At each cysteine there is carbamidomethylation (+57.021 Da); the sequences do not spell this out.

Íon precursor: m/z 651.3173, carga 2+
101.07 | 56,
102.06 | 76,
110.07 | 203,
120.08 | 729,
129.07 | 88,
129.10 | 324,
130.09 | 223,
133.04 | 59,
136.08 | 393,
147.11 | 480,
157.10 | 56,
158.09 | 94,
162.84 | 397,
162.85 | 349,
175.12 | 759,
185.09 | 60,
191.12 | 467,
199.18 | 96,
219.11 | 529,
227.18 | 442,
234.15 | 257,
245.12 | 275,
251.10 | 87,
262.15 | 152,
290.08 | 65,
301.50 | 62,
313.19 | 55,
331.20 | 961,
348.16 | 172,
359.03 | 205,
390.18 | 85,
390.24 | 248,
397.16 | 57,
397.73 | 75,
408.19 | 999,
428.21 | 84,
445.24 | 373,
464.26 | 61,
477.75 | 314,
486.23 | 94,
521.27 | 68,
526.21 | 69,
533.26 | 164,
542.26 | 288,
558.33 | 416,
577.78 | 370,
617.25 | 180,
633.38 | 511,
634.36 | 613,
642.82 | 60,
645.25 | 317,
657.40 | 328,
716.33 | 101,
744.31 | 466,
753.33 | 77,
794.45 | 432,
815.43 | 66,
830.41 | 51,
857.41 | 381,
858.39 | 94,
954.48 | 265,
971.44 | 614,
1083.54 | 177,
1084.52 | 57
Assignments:
y1	147.11
y2	234.15
y3	331.20
y4	445.24
y5	558.33
y6	657.40
y7	794.45
y7++	397.73
y8	954.48
y8++	477.75
y9	1083.54
y9++	542.26
y10++	577.78
b2	219.11
b3	348.16
b5	645.25
b6	744.31
b7	857.41
b8	971.44
b8++	486.23
y1-H2O	129.10
y1-NH3	130.09
y3-H2O	313.19
y4-NH3	428.21
y9-H2O++	533.26
a2	191.12
a5	617.25
int PS-CO	157.10
int PS	185.09
int EC	290.08
int CHV	397.16
int HVIN	464.26
int ECHV	526.21
immonium E	102.06
immonium H	110.07
immonium F	120.08
immonium C(cam)	133.04
Top candidate: FAECHVINPSK
Probability correct: 0.99
Other possibilities: n/a
Calculated monoisotopic mass: 1300.6234 Da | Error: -2.6 ppm | Explained intensity: 61% | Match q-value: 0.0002 | Observed mass: 1300.620 Da | Specificity: one end was not made by the enzyme | Stretches of unproven order: none

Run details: The sample: organism: Gallus gallus; fraction: high-pH fraction 7. Proteins were proteolysed with trypsin. Instrument and fragmentation method: Q Exactive, HCD.